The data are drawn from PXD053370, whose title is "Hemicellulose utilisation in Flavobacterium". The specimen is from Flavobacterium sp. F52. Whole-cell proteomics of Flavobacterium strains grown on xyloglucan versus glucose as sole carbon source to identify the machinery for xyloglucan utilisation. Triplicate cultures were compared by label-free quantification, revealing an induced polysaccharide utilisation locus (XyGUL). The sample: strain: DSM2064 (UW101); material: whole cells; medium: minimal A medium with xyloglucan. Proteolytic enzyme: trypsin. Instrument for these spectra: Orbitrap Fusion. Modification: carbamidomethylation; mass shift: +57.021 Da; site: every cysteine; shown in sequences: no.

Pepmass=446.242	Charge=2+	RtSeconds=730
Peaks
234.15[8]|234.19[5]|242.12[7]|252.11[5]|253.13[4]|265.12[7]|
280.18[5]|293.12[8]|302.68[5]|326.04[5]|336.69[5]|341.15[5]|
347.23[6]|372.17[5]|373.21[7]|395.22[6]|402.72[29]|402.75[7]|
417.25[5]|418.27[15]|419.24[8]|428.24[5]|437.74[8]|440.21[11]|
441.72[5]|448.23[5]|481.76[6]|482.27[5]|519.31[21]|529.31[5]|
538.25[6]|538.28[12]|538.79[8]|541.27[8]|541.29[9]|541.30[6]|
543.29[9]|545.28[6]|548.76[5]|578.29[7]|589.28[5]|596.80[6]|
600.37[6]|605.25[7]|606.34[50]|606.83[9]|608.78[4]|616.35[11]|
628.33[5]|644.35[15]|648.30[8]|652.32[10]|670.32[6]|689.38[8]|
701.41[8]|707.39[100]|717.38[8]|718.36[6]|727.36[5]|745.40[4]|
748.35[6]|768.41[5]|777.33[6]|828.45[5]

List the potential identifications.
SPTSTALSK
Conf.: 99%

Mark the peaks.
ion	m/z
y2	234.15
y3	347.23
y4	418.27
y5	519.31
y6	606.34
y7	707.39
y8^2+	402.72
y7-H2O	689.38
b8-H2O	727.36
parent-NH3^2+	437.74

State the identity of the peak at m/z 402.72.
Ion: y8^2+. m/z: 402.72. Corresponds to the last 8 residues (PTSTALSK), charge 2+.

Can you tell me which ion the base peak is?
Peak m/z 707.39 -> y7: the last 7 residues (TSTALSK), charge 1+.

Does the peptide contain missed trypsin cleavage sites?
Zero.

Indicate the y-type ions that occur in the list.
y2, y3, y4, y5, y6, y7 and y8.